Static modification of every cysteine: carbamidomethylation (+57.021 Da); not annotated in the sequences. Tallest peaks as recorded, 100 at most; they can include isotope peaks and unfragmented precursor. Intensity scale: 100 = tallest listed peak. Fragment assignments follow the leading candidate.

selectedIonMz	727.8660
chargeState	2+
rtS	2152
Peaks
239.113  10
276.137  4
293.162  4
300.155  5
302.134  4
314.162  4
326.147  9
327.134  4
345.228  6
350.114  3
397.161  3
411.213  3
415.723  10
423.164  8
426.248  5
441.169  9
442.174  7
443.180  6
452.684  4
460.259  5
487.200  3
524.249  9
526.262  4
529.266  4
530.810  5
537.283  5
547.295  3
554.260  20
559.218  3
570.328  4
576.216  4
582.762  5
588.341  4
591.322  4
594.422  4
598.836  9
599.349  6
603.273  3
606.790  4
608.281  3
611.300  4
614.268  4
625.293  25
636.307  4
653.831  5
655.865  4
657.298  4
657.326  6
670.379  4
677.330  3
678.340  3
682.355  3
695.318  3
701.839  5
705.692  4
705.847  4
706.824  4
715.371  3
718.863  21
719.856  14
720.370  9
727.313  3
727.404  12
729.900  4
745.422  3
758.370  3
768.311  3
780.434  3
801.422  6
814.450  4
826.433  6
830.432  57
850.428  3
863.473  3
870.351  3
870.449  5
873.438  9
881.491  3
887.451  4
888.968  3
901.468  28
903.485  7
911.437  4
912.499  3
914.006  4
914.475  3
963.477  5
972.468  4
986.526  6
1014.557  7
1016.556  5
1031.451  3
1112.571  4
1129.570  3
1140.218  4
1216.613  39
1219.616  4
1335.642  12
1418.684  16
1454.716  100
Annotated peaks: 547.295 is y4, 830.432 is y6, 415.723 is y6++, 901.468 is y7, 1014.557 is y8, 1129.570 is y9, 1216.613 is y10, 677.330 is y11++, 239.113 is b2, 326.147 is b3, 441.169 is b4, 554.260 is b5, 625.293 is b6, 1112.571 is y9-NH3, 1335.642 is y11-H2O, 423.164 is b4-H2O, 526.262 is a5, 718.863 is parent-H2O++, 1454.716 is parent, 300.155 is internal DIA
Best match: THSDIAPWICVR
Match probability: 99%
Close rivals: none in contention
PTMs: only the fixed ones; Formula: C64H99N19O18S; Precursor mass error: +2.6 ppm; Bond coverage: 7 of 11; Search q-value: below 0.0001; Protein: ADP/GDP-polyphosphate phosphotransferase (ppk2, A0A0H3CBT8); Location: 191-202; Measured neutral mass: 1453.717 Da

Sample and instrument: The sample is from Caulobacter vibrioides NA1000. Digestion was done with trypsin. Analysis was carried out on timsTOF Pro.